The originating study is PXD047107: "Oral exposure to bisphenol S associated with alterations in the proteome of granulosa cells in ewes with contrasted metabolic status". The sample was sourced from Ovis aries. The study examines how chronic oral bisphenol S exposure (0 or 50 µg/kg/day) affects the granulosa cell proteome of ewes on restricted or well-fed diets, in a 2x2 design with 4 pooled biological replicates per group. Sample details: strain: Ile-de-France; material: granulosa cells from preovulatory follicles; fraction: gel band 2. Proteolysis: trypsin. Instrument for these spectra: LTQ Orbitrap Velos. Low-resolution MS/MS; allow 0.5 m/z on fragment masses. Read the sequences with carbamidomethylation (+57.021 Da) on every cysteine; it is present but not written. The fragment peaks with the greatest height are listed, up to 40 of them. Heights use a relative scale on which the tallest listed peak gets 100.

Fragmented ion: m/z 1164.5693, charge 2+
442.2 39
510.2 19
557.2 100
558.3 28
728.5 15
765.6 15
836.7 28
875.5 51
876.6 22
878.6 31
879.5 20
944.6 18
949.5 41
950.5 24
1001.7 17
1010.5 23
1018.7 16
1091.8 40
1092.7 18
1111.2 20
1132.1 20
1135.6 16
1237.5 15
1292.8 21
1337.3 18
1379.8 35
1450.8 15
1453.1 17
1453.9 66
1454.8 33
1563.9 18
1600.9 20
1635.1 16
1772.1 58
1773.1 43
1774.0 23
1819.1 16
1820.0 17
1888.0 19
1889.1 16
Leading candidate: ARVDDHALASSNTDFAFSLYK, near certain
PTMs: none | Chemical formula: C103H154N28O34 | Theoretical neutral mass: 2327.1182 Da | Protein: Uncharacterized protein (LOC101116892, A0AC11BCX1) | Protein positions: 97-117 | Organism: Ovis aries | Order not fixed by the main ion series: A1-V3, S11-N12, T13-D14, S18-L19, Y20-K21
Matched peaks:
b4: 442.2
y4: 510.2
b5: 557.2
b5 M+1: 558.3
y6: 728.5
b7: 765.6
b16^2+: 836.7
y7: 875.5
y7 M+1: 876.6
b8: 878.6
b8 M+1: 879.5
b9: 949.5
b9 M+1: 950.5
y18^2+: 1001.7
b19^2+: 1010.5
b10-H2O: 1018.7
y9: 1091.8
y9 M+1: 1092.7
b12: 1237.5
y11: 1292.8
y12: 1379.8
y13: 1450.8
b14: 1453.9
b14 M+1: 1454.8
y14: 1563.9
b15: 1600.9
y15: 1635.1
y16: 1772.1
y16 M+1: 1773.1
b17: 1819.1
b17 M+1: 1820.0
b18-H2O: 1888.0
b18-H2O M+1: 1889.1